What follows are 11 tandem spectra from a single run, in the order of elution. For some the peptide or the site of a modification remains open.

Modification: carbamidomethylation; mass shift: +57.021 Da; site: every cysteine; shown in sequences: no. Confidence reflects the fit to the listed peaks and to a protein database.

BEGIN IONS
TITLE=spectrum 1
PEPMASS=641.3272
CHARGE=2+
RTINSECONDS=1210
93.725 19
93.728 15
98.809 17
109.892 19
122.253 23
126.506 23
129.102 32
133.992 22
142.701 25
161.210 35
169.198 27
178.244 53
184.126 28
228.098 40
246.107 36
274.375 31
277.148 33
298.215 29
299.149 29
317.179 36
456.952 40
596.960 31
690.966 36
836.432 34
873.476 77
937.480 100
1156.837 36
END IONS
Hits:
- STGVTTM[Oxidation]DVAKR (high)
Share of listed intensity explained: 31%
Marked peaks:
228.098	b3-H2O
246.107	b3
836.432	y7
873.476	y8-CH4SO
937.480	y8

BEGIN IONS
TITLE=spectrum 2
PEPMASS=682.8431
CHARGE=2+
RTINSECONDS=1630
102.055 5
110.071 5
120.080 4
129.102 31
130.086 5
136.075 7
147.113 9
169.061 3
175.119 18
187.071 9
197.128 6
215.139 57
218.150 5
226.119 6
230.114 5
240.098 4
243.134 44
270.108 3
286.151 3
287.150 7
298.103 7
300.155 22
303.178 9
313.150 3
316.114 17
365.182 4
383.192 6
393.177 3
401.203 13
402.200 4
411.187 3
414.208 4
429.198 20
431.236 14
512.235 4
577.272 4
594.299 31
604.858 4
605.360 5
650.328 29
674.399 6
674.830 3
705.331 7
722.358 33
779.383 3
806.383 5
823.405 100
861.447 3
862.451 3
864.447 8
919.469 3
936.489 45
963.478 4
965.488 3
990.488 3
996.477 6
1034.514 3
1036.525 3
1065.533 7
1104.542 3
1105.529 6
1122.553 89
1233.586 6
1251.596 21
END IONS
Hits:
- IEGEITQYQQR (very high)
Share of listed intensity explained: 76%
Marked peaks:
102.055	imm. E
136.075	imm. Y
169.061	int. EG-H2O
175.119	y1
187.071	int. EG
215.139	a2
230.114	int. TQ
243.134	b2
286.151	y2-NH3
298.103	int. EGE-H2O
300.155	b3
303.178	y2
316.114	int. EGE
393.177	int. TQY
401.203	a4
411.187	b4-H2O
414.208	y3-NH3
429.198	b4
431.236	y3
577.272	y4-NH3
594.299	y4
705.331	y5-NH3
722.358	y5
806.383	y6-NH3
823.405	y6
919.469	y7-NH3
936.489	y7
1065.533	y8
1104.542	y9-H2O
1105.529	y9-NH3
1122.553	y9
1233.586	y10-H2O
1251.596	y10

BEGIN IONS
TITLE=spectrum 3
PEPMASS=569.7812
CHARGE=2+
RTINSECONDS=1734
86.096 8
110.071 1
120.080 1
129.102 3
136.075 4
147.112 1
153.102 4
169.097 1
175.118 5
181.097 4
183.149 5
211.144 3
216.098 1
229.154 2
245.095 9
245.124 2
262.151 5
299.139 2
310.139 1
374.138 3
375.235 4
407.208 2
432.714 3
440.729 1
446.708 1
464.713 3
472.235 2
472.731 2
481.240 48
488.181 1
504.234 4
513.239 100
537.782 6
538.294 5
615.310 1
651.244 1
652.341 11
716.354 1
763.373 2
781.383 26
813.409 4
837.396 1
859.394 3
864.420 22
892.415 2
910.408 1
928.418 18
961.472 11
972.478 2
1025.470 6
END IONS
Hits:
- IPM[Oxidation]ENYLSR (very high)
Share of listed intensity explained: 89%
Marked peaks:
86.096	imm. L/I
136.075	imm. Y
175.118	y1
183.149	a2
211.144	b2
245.095	int. PM[Oxidation]
245.124	y2-NH3
262.151	y2
374.138	int. PM[Oxidation]E
375.235	y3
432.714	y7-CH4SO++
464.713	y7++
481.240	y8-CH4SO++
488.181	int. PM[Oxidation]EN
504.234	y8-H2O++
513.239	y8++
537.782	precursor-CH4SO++
538.294	y4
651.244	int. PM[Oxidation]ENY
652.341	y5
763.373	y6-H2O
781.383	y6
813.409	b7-CH4SO
859.394	b7-H2O
864.420	y7-CH4SO
910.408	y7-H2O
928.418	y7
961.472	y8-CH4SO
1025.470	y8

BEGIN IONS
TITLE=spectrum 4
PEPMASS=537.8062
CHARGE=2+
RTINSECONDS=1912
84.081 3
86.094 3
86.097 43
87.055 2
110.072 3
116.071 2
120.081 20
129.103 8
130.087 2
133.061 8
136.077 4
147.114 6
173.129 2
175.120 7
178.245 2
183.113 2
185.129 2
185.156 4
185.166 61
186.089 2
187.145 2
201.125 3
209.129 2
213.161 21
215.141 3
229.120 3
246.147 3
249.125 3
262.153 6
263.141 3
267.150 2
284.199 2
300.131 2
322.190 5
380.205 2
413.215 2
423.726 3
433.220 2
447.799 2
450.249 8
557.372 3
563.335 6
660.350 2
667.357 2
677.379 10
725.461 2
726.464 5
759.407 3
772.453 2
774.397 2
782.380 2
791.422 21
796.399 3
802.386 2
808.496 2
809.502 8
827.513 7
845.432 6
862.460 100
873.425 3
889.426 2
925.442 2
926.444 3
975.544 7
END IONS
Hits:
- VIANNLQFR (very high)
Share of listed intensity explained: 72%
Marked peaks:
86.097	imm. L/I
87.055	imm. N
120.081	imm. F
175.120	y1
185.129	int. IA
185.166	a2
186.089	int. AN
213.161	b2
284.199	b3
300.131	int. ANN
322.190	y2
413.215	int. IANN
433.220	y3-NH3
450.249	y3
563.335	y4
660.350	y5-NH3
677.379	y5
774.397	y6-NH3
791.422	y6
845.432	y7-NH3
862.460	y7
975.544	y8

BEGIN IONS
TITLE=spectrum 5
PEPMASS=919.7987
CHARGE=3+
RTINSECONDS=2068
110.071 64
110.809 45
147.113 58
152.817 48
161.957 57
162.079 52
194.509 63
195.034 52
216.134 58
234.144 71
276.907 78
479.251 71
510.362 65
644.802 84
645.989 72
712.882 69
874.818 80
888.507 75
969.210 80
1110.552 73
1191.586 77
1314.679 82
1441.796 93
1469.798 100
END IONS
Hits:
- QRGGSIINMASVVGVHGNAGQANYAASK (low)
Marked peaks:
110.071	imm. H
147.113	y1
216.134	y2-H2O
234.144	y2
479.251	b9++
644.802	y13++
1191.586	b24++
1441.796	a15
1469.798	b15

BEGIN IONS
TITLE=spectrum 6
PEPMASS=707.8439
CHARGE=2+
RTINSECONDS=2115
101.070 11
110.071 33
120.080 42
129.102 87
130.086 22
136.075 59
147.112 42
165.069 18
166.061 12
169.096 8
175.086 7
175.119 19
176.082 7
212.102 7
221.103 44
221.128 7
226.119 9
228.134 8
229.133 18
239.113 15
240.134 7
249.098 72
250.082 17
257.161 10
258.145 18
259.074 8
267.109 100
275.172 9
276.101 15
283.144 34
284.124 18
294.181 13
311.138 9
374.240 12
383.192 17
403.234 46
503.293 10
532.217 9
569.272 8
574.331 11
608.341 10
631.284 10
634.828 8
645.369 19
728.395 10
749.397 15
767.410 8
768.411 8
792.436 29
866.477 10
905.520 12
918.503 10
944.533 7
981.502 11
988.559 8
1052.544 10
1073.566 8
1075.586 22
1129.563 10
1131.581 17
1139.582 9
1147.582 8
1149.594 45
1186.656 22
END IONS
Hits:
- M[Oxidation]QSM[Oxidation]IFAAGLGTR (high)
Share of listed intensity explained: 18%
Marked peaks:
101.070	imm. Q
120.080	imm. F
175.119	y1
212.102	b2-CH4SO
259.074	b2-NH3
276.101	b2
503.293	y5
574.331	y6
645.369	y7
792.436	y8
905.520	y9
988.559	y10-CH4SO
1075.586	y11-CH4SO
1139.582	y11

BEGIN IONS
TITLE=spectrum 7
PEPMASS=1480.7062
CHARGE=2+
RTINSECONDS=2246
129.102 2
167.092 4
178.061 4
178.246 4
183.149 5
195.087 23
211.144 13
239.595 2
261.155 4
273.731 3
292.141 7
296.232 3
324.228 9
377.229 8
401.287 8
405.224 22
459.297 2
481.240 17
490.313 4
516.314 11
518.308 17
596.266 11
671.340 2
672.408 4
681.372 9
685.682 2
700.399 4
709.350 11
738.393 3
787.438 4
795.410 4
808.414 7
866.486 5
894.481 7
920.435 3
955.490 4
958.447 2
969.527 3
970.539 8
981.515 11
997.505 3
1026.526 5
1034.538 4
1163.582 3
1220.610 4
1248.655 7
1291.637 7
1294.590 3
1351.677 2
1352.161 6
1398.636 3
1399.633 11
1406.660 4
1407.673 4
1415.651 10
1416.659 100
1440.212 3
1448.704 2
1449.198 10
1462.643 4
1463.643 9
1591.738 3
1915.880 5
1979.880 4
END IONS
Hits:
- GHPLIYGGVSPGSM[Oxidation]GQDAGHAFVIDGYNK (very high)
Share of listed intensity explained: 51%
Marked peaks:
129.102	y1-H2O
167.092	a2
183.149	int. PL-CO
195.087	b2
211.144	int. PL
261.155	y2
292.141	b3
324.228	int. PLI
377.229	a4
405.224	b4
481.240	y4
490.313	a5
518.308	b5
596.266	y5
681.372	b6
709.350	y6
738.393	b7
795.410	b8
808.414	y7
866.486	a9
894.481	b9
955.490	y8
981.515	b10
1026.526	y9
1163.582	y10
1220.610	y11
1291.637	y12
1398.636	b28-H2O++
1406.660	y13
1407.673	y13 iso1
1448.704	precursor-CH4SO++
1591.738	y15
1915.880	y19-CH4SO
1979.880	y19

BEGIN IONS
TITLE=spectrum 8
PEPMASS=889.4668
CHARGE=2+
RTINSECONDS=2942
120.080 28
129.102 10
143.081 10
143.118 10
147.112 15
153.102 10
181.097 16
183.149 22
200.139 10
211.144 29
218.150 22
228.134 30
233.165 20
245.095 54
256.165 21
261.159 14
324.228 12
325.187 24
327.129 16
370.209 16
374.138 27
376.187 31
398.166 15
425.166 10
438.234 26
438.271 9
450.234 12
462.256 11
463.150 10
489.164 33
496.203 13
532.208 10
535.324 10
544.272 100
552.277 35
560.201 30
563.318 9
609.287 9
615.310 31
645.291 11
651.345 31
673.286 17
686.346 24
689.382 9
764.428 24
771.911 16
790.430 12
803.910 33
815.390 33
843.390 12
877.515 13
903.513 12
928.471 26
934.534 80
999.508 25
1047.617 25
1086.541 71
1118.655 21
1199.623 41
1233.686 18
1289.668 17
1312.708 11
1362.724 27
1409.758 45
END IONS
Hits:
- FLDLSGNQLTNIDLSK (high)
- GIPM[Oxidation]EDAIGLIVNGYAK as its M+1 isotope (very low)
The fragments do not clearly separate these candidates.
Share of listed intensity explained: 14%
Marked peaks, assuming the first:
120.080	imm. F
129.102	y1-H2O
147.112	y1
233.165	a2
261.159	b2
376.187	b3
462.256	y4
615.310	b6-H2O
689.382	y6
790.430	y7
903.513	y8
1289.668	y12
Probably co-isolated: AALNPIISAIEAAPNDAK (2+, m/z 889.98): b2 143.081, y2 218.150, b3 256.165, b4 370.209, y5 544.272, y7 686.346, y8 815.390, y9 928.471, y10 999.508, y11 1086.541, y12 1199.623, y13 1312.708, y14 1409.758

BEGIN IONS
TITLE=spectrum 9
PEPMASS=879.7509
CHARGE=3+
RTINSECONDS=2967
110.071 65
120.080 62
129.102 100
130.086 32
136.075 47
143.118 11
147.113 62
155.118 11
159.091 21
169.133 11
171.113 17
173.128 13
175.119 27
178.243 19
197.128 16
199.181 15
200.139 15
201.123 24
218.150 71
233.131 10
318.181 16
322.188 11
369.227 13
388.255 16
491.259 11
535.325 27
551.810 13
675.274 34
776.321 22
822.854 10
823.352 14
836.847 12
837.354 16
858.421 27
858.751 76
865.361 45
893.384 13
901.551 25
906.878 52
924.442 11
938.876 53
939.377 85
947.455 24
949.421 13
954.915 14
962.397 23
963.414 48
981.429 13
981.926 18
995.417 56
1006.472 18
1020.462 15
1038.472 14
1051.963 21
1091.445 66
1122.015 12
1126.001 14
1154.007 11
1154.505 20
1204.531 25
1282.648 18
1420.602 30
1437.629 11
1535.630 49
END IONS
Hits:
- [Gln->pyro-Glu]-QERYDTWELTDDHGM[Oxidation]LIFGIAK (very high)
Share of listed intensity explained: 73%
Marked peaks:
110.071	imm. H
120.080	imm. F
129.102	y1-H2O
130.086	y1-NH3
136.075	imm. Y
143.118	int. GI-CO
147.113	y1
159.091	imm. W
171.113	int. GI
200.139	y2-H2O
201.123	y2-NH3
218.150	y2
318.181	int. IFG
388.255	y4
535.325	y5
551.810	y10++
675.274	b5
776.321	b6
836.847	b13++
837.354	b13++ iso1
858.421	precursor-CH4SO+++
858.751	precursor-CH4SO+++ iso1
865.361	b14++
901.551	y9-CH4SO
938.876	b15++
939.377	b15++ iso1
962.397	b7
995.417	b16++
1051.963	b17++
1091.445	b8
1154.007	b19++
1154.505	b19++ iso1
1204.531	b9
1420.602	b11
1535.630	b12

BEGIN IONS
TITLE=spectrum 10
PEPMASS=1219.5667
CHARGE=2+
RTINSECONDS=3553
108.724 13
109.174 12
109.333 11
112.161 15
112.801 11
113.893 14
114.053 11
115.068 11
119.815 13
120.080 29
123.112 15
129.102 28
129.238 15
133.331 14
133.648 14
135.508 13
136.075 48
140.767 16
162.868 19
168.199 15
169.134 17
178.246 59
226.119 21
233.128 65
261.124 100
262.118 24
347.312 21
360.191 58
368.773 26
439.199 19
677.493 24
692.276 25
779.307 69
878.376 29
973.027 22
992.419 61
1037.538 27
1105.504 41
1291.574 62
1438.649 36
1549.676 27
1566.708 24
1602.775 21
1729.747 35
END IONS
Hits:
- TTPYVFYQFWLNVSDDDAEK (high)
Share of listed intensity explained: 44%
Marked peaks:
120.080	imm. F
129.102	y1-H2O
136.075	imm. Y
360.191	int. PYV
439.199	int. FYQ
692.276	y6
779.307	y7
878.376	y8
992.419	y9
1105.504	y10
1291.574	y11
1438.649	y12
1549.676	y13-NH3
1566.708	y13

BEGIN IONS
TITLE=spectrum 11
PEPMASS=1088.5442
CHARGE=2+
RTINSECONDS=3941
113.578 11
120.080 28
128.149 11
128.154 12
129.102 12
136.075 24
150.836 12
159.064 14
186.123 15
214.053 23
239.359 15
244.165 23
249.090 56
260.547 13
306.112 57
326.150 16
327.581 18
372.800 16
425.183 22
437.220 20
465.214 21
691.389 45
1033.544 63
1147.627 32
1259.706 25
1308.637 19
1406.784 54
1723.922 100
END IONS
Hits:
- TM[Oxidation]GFPGYFLIVQDFINAAR (high)
Share of listed intensity explained: 61%
Marked peaks:
120.080	imm. F
136.075	imm. Y
249.090	b2
306.112	b3
465.214	int. FPGY
691.389	y6
1033.544	y9
1259.706	y11
1406.784	y12
1723.922	y15

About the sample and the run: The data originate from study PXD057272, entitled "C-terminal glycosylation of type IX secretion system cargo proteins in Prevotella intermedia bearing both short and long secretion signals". The biological source of the sample is Prevotella intermedia ATCC 25611 = DSM 20706. Sample conditions: strain: ATCC 25611; medium: brain-heart infusion and tryptic soy broth with hemin, vitamin K and cysteine; time: 24 h growth. The sample was digested using trypsin. The data come from Orbitrap Fusion Lumos.